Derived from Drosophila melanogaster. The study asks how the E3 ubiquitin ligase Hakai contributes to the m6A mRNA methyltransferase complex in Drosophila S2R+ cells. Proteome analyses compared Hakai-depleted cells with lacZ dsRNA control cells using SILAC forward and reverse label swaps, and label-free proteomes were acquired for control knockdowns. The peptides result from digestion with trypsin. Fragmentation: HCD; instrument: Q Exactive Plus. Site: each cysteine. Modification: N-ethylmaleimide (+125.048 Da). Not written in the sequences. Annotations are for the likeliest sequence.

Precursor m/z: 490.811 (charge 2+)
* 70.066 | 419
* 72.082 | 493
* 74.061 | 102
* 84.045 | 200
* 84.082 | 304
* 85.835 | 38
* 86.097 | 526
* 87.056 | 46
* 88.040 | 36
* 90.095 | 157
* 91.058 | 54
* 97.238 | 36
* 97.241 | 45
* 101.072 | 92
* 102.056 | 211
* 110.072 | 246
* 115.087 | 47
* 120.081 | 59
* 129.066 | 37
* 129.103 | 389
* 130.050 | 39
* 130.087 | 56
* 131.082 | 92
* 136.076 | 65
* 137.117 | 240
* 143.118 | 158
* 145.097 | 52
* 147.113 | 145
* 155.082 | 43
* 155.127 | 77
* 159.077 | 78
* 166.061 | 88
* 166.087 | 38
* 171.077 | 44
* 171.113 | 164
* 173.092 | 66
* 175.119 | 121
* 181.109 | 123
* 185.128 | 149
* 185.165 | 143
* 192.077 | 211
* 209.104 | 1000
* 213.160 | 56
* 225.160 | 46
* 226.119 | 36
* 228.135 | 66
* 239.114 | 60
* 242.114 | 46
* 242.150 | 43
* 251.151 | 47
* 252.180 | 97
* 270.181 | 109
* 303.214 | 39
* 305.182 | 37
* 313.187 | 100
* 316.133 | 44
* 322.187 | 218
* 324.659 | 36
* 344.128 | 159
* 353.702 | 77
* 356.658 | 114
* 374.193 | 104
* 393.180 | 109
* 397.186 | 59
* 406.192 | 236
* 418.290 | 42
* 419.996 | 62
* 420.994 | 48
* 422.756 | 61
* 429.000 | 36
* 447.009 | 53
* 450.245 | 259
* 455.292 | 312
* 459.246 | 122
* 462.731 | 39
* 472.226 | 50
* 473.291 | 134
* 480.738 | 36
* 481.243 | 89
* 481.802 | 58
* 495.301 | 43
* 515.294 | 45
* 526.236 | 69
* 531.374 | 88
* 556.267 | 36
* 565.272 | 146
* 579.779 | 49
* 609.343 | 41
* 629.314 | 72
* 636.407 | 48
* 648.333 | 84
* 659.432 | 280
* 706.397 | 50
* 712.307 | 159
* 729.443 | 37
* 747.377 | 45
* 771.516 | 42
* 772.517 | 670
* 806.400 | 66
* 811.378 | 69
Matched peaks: y1+ +K[+8.0142] (155.13), y2+ +P (252.18), y3+ +R[+10.0083] (418.29), y4+ +I (531.37), y5+ +Q (659.43), y6+ +L (772.52), y7++ +H (455.29), b2+ +AH (209.10), b3+ +L (322.19), b4+ +Q (450.25), b6+ +IR[+10.0083] (729.44), y1-H2O+ (137.12), a2+ (181.11), prec-H2O++ (481.80), Imm-P (70.07), Imm-Q-NH3 (84.05), Imm-L/I (86.10), Imm-Q (101.07), Imm-H (110.07)
Putative peptide: AHLQIR[+10.0083]PK[+8.0142]
Posterior probability: 99%
Lower-ranked matches: n/a
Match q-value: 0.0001
Organism: Drosophila melanogaster
Measured neutral mass: 979.607 Da
Residues whose order the peaks leave open: none